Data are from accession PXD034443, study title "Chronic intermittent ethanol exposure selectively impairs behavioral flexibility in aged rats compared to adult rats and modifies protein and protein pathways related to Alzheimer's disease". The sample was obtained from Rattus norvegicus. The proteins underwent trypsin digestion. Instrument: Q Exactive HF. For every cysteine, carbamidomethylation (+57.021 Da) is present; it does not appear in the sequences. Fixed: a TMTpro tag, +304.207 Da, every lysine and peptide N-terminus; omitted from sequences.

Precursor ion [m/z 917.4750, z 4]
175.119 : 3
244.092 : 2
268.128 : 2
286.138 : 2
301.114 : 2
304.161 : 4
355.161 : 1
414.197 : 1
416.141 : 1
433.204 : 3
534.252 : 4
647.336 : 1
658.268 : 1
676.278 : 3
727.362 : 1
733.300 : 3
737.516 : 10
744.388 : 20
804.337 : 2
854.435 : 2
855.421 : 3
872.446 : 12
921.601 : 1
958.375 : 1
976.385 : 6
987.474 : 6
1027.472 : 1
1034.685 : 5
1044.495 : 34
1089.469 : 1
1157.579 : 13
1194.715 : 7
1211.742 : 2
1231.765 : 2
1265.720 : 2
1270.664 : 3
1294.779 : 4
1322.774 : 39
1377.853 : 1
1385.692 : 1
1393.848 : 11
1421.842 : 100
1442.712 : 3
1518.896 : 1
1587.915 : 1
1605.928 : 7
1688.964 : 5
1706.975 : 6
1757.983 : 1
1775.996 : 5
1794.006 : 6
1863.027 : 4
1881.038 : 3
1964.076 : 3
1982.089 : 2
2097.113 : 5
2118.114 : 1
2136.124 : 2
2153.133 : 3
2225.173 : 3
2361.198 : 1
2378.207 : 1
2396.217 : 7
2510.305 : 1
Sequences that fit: {"KPSLCQVPSTSSTDGAGDLLGDQPLTEER": "99%"}
PTMs: only the fixed ones; Chemical formula: C142[13C]14H258N38[15N]4O56S; Error: +0.1 ppm; Intensity explained: 89%; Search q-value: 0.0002; Source protein: Rho GTPase-activating protein 39 (Arhgap39, A6HSD4); Protein's organism: Rattus norvegicus
Fragment assignments: 175.119 -> y1, 244.092 -> internal DQ, 268.128 -> internal PST-H2O, 286.138 -> internal PST, 301.114 -> internal GDQ, 304.161 -> y2, 414.197 -> internal LGDQ, 433.204 -> y3, 534.252 -> y4, 647.336 -> y5, 727.362 -> y6-NH3, 737.516 -> b1, 744.388 -> y6, 854.435 -> y7-H2O, 855.421 -> y7-NH3, 872.446 -> y7, 921.601 -> b3, 987.474 -> y8, 1027.472 -> y9-NH3, 1034.685 -> b4, 1044.495 -> y9, 1157.579 -> y10, 1194.715 -> b5, 1270.664 -> y11, 1294.779 -> a6, 1322.774 -> b6, 1385.692 -> y12, 1393.848 -> a7, 1421.842 -> b7, 1442.712 -> y13, 1518.896 -> b8, 1587.915 -> b9-H2O, 1605.928 -> b9, 1688.964 -> b10-H2O, 1706.975 -> b10, 1775.996 -> b11-H2O, 1794.006 -> b11, 1863.027 -> b12-H2O, 1881.038 -> b12, 1964.076 -> b13-H2O, 1982.089 -> b13, 2097.113 -> b14, 2136.124 -> b15-H2O, 2225.173 -> b16, 2510.305 -> b19